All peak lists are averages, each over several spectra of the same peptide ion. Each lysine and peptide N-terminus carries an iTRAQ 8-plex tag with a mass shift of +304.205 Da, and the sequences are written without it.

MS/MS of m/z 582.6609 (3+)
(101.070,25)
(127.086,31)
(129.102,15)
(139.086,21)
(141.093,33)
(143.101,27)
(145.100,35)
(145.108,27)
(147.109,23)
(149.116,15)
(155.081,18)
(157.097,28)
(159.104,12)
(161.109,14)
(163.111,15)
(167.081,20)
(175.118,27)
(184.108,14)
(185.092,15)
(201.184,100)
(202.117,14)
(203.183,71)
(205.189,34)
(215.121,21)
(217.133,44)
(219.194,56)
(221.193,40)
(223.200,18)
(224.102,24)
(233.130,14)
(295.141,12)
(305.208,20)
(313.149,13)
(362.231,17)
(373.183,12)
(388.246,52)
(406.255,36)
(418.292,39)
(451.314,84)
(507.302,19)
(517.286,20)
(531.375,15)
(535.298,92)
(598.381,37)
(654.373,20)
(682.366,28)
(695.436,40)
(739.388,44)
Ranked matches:
1. TEFGPSQPFK (0.99)
Mods: only the fixed ones
Elemental formula: C67[13C]14H124N18[15N]2O22
Explained intensity: 35%
From protein: Adenosylhomocysteinase 1 (SAHH1, O23255)
Position in protein: 44-53
Protein's organism: Arabidopsis thaliana
Residues the ladder does not order: P5-Q7
Interpreted peaks:
| m/z | ion |
|---|---|
| 101.070 | imm(Q) |
| 295.141 | int. PSQ-H2O |
| 305.208 | intact tag |
| 313.149 | int. PSQ |
| 373.183 | int. QPF |
| 406.255 | b1 |
| 451.314 | y1 |
| 507.302 | a2 |
| 517.286 | b2-H2O |
| 535.298 | b2 |
| 598.381 | y2 |
| 654.373 | a3 |
| 682.366 | b3 |
| 695.436 | y3 |
| 739.388 | b4 |

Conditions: The sample originates from Arabidopsis thaliana. Fragmentation was carried out by HCD.